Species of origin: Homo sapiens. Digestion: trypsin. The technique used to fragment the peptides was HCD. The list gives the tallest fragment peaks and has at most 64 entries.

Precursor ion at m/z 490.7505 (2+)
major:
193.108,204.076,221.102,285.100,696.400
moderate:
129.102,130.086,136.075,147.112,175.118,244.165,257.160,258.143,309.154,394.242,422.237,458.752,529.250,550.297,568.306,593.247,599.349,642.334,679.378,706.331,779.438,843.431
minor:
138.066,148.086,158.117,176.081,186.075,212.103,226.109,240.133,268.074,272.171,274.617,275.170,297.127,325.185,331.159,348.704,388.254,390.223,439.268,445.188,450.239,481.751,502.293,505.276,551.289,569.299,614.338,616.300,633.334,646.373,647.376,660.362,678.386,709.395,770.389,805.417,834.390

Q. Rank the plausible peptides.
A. HM[Oxidation]PPNLQK (0.99)

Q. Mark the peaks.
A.
y1-H2O: 129.102
y1-NH3: 130.086
y1: 147.112
int. PN: 212.103
b2-CH4SO: 221.102
y2-H2O: 257.160
y2-NH3: 258.143
y2: 275.170
b2: 285.100
b5 2+: 297.127
int. PPN: 309.154
int. PNL: 325.185
y6 2+: 348.704
y3: 388.254
int. PPNL: 422.237
precursor-CH4SO 2+: 458.752
y4: 502.293
b5-CH4SO: 529.250
int. PPNLQ: 550.297
b5: 593.247
y5: 599.349
b6-CH4SO: 642.334
y6-NH3: 679.378
y6: 696.400
b6: 706.331
b7-CH4SO: 770.389
y7-CH4SO: 779.438
b7: 834.390
y7: 843.431

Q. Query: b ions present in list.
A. b2, b5, b6 and b7.